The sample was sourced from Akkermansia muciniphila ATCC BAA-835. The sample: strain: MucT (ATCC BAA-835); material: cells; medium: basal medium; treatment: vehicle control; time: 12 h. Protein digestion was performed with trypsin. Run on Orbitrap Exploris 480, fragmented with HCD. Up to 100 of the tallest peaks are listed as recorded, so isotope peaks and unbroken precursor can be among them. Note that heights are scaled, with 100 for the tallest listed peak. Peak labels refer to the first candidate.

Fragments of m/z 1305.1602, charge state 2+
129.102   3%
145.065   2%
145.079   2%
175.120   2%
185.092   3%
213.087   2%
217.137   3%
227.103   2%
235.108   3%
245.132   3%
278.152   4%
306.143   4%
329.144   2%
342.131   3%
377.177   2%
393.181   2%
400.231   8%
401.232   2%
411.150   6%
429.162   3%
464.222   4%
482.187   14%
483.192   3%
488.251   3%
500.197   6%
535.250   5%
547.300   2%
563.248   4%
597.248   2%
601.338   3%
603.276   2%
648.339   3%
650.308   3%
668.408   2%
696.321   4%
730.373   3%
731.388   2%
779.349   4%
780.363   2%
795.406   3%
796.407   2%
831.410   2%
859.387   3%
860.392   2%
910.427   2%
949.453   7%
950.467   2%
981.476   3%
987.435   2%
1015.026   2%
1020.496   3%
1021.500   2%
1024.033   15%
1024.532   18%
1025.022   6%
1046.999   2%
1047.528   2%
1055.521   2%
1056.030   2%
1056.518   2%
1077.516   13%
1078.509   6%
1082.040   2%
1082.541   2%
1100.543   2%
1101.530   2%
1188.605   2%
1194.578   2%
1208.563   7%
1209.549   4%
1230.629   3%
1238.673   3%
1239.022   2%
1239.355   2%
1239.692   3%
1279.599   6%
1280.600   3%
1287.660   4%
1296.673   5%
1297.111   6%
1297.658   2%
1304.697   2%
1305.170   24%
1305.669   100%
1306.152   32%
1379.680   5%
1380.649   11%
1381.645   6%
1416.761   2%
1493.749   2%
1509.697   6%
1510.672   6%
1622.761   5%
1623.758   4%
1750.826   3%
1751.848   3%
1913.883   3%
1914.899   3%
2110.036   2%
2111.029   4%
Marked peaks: 129.102 y1-18 | 235.108 b2 | 278.152 y2 | 306.143 b3 | 329.144 internal AAAD | 377.177 b4 | 393.181 y3 | 464.222 y4 | 535.250 y5 | 563.248 b6 | 648.339 y6 | 795.406 y7 | 796.407 y7 isotope | 910.427 y8 | 981.476 y9 | 1015.026 y19-18(2+) | 1024.033 y19(2+) | 1024.532 y19(2+) isotope | 1100.543 b11-17 | 1194.578 y11 | 1230.629 b12 | 1287.660 b13 | 1379.680 y13
Proposed peptide: SFAAADPLTDKIGQNVADFLAADMK (0.90)
Chemical formula: C115H181N29O38S | Precursor mass error: +8.3 ppm | Cleavages seen: 15 of 24 | Taxon: Akkermansia muciniphila | Order not fixed by the main ion series: S1-F2, A5-D6, P7-I12, N15-V16, M24-K25